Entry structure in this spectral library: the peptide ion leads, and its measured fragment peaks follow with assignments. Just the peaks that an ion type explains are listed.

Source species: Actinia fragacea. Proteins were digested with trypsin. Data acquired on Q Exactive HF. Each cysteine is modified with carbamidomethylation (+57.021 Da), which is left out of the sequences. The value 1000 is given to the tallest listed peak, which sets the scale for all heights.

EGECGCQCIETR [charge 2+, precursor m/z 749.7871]
	102.055=188 = a1
	133.042=371 = imm C(cam)
	169.060=158 = b2-18
	175.118=232 = y1
	187.071=152 = b2
	218.058=85 = internal-CG
	276.165=507 = y2
	290.079=97 = internal-EC
	298.102=268 = b3-18
	378.088=90 = internal-CGC
	405.207=526 = y3
	458.131=116 = b4-18
	506.144=90 = internal-CGCQ
	518.291=234 = y4
	592.236=153 = y9(2+)
	678.320=582 = y5
	789.352=130 = y6-17
	806.378=512 = y6
	966.408=367 = y7
	1006.402=102 = y8-17
	1023.428=1000 = y8
	1183.456=341 = y9
Posterior probability: 0.99

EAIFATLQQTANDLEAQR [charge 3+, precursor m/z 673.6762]
	101.071=194 = imm Q
	120.081=1000 = imm F
	173.091=191 = a2
	175.118=167 = y1
	201.086=385 = b2
	215.138=204 = internal-TL
	233.164=141 = internal-IF-28
	242.148=154 = internal-LQ
	261.158=156 = internal-IF
	296.160=194 = b3-18
	314.169=202 = b3
	374.212=277 = y3
	503.254=292 = y4
	615.311=154 = b6-18
	616.335=335 = y5
	731.360=230 = y6
	845.405=428 = y7
	916.445=434 = y8
	1017.490=206 = y9
	1145.541=141 = y10
Posterior probability: 0.99